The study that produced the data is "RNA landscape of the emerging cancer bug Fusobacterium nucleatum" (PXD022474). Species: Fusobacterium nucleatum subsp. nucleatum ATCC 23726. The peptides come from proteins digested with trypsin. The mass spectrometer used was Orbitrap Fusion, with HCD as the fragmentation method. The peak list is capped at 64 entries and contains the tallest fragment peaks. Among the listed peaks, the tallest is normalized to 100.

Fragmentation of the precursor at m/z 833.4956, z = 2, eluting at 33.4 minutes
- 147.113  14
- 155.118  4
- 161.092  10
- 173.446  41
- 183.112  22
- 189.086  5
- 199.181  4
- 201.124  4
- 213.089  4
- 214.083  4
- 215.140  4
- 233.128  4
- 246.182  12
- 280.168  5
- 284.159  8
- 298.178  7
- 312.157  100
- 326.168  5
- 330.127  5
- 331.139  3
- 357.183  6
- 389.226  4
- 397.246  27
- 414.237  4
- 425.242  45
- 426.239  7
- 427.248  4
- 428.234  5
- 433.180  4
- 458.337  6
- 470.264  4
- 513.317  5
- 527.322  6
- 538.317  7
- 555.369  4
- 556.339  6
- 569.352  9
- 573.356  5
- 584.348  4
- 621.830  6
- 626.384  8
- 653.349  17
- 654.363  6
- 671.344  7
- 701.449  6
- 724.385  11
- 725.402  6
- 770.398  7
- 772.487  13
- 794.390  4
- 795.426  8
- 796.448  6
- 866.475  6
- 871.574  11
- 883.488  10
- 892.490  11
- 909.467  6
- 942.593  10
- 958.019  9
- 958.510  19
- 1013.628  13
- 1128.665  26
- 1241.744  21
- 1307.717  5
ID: (+26)-VGEIIDAAVAKDVIVK
Estimated probability: 0.90
PTMs: an acetaldehyde adduct on the N-terminus
Theoretical neutral mass: 1664.9713 Da
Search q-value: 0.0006
Protein: Protein RecA (recA, Q8RFY0)
Species: Fusobacterium nucleatum
Neutral mass: 1664.977 Da
Peak assignments: {"y1": 147.113, "y2": 246.182, "y4": 458.337, "y5": 573.356, "y6": 701.449, "y7": 772.487, "y8": 871.574, "y9": 942.593, "y10": 1013.628, "y11": 1128.665, "y12": 1241.744, "b2": 183.112, "b3": 312.157, "b4": 425.242, "b5": 538.317, "b6": 653.349, "b7": 724.385, "b8": 795.426, "b13": 1307.717, "b13^2": 654.363, "y5-NH3": 556.339, "a2": 155.118, "a3": 284.159, "a4": 397.246, "int VAKD": 414.237}